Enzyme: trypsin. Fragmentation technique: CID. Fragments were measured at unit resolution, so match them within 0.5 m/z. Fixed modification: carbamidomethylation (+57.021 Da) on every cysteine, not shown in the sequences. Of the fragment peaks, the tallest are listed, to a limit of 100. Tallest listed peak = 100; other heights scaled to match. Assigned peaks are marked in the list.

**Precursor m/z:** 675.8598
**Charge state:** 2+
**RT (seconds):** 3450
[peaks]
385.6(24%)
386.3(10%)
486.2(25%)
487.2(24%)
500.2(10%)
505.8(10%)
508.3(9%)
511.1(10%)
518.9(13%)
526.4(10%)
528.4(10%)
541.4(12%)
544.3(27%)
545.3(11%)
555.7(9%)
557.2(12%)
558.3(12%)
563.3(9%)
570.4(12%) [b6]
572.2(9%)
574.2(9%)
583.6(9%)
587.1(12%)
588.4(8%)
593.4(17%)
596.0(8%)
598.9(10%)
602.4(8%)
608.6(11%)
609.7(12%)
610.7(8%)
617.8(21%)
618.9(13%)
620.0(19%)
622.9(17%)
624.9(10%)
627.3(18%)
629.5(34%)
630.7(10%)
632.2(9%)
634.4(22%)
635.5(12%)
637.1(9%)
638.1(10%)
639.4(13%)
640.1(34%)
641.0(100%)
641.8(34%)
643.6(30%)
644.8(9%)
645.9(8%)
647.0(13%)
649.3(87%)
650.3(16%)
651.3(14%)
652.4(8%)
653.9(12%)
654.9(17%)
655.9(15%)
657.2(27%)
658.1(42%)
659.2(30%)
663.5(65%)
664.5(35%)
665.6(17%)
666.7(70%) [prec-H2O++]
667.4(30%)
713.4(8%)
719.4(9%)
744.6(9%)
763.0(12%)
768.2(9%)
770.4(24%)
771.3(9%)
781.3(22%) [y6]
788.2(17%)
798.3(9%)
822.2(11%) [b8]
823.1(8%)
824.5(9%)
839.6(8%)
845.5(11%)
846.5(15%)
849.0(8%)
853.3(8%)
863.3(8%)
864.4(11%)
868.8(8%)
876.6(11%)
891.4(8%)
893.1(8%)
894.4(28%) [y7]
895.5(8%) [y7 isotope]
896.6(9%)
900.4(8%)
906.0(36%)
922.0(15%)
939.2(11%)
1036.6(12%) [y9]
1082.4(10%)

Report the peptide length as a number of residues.
Number of residues: 12.

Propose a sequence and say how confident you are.
DAQAALDHLLQR
Match probability: 98%

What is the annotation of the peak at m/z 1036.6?
m/z: 1036.6 | Ion: y9 | Description: the last 9 residues (AALDHLLQR), charge 1+

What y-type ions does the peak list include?
y6, y7 and y9.